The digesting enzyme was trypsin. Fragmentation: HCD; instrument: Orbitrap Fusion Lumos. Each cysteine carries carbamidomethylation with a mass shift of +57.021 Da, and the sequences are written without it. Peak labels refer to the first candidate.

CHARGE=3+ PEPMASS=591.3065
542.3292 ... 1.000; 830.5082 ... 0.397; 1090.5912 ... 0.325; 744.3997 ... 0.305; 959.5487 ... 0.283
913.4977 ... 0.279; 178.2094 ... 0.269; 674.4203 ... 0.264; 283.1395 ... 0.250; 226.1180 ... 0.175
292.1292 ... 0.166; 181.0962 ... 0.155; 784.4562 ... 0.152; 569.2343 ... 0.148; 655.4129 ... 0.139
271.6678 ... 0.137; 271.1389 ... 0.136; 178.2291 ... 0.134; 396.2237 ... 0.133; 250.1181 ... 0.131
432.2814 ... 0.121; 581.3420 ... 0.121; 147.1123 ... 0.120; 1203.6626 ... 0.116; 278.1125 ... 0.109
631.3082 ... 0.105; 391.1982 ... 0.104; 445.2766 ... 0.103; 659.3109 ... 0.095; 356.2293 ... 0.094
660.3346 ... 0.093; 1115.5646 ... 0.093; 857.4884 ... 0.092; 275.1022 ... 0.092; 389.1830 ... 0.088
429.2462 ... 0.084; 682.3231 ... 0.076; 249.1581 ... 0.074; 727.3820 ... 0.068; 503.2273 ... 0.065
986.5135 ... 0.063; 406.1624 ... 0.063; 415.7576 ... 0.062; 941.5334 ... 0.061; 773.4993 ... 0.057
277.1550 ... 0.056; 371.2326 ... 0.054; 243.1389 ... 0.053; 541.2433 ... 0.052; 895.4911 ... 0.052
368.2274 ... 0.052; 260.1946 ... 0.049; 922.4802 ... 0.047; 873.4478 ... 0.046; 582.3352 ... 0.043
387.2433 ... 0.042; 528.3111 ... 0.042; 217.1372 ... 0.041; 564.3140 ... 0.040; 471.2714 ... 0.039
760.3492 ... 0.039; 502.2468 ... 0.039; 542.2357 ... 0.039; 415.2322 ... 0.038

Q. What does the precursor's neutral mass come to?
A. That works out to 1770.898 Da: (m/z − 1.00728) × 3.

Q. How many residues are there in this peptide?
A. It contains 14 residues.

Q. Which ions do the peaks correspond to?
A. 147.11 = y1 | 260.19 = y2 | 275.10 = b2-NH3 | 292.13 = b2 | 387.24 = y6²⁺ | 391.20 = int. NYI | 415.23 = int. K(+114.04)AT | 415.76 = y7²⁺ | 432.28 = y4 | 471.27 = y8-H2O²⁺ | 528.31 = int. K(+114.04)ATI | 541.24 = a4 | 569.23 = b4 | 674.42 = y5 | 682.32 = b5 | 830.51 = y7 | 941.53 = y8-H2O | 959.55 = y8 | 1090.59 = y9 | 1203.66 = y10

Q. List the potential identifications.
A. {"YQNYIMEGVK(+114.04)ATIK": "confident"}

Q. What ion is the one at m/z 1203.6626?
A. The peak at m/z 1203.6626 belongs to y10, i.e. the last 10 residues (IMEGVKATIK), charge 1+.

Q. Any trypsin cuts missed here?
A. Missed cleavages: none.

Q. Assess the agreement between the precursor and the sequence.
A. A theoretical m/z of 591.3064 puts the error at +0.1 ppm.

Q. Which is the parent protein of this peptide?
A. E3 ubiquitin-protein ligase RNF114 (RNF114, Q9Y508), residues 113 to 126.